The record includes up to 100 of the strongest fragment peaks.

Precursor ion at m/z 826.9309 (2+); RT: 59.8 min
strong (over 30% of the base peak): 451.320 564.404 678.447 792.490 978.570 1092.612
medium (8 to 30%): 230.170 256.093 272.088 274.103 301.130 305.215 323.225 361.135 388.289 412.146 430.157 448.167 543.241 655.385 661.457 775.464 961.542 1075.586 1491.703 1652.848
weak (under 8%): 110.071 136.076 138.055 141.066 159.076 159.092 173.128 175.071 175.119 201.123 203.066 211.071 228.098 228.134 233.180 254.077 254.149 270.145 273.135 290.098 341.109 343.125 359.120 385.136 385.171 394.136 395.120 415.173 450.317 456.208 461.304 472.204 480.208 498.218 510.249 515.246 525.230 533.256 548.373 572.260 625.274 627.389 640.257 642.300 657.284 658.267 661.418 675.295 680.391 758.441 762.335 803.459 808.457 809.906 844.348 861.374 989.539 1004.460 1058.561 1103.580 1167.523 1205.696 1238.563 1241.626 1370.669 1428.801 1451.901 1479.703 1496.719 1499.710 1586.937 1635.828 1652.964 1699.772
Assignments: y1 451.320; y2 564.404; y3 678.447; y4 792.490; y5 978.570; y6 1092.612; y7 1205.696; b2 159.076; b3 274.103; b4 361.135; b5 448.167; b7 675.295; b8 861.374; y3-NH3 661.418; y4-NH3 775.464; y5-NH3 961.542; y6-NH3 1075.586; b2-H2O 141.066; b3-H2O 256.093; b4-H2O 343.125; b5-H2O 430.157; b6-H2O 543.241; b7-H2O 657.284; b7-NH3 658.267; b8-NH3 844.348; parent 1652.848; internal SI-CO 173.128; internal SS 175.071; internal SI 201.123; internal SD 203.066; internal IN 228.134; internal SDS-H2O 272.088; internal NW-CO 273.135; internal SDS 290.098; internal NW 301.130; internal NWN 415.173; Imm-W 159.092; cleaved tag 305.215
Proposed peptides:
1) ASDSSINWNNLK(+304.21): very high, 99%
Formula: C65[13C]7H114N18[15N]2O24 | Monoisotopic mass: 1651.8490 Da | Backbone bonds with an ion: 10 of 11 | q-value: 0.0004 | Stretches of unproven order: A1-S2

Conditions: Sample origin: Rattus norvegicus. Sample details: material: hippocampus; time: young adult (8 weeks old at start); tmt mix: ethanol gavage and water gavage rats; fraction: 21. The peptides result from digestion with trypsin. Mass spectrometer used: Q Exactive HF.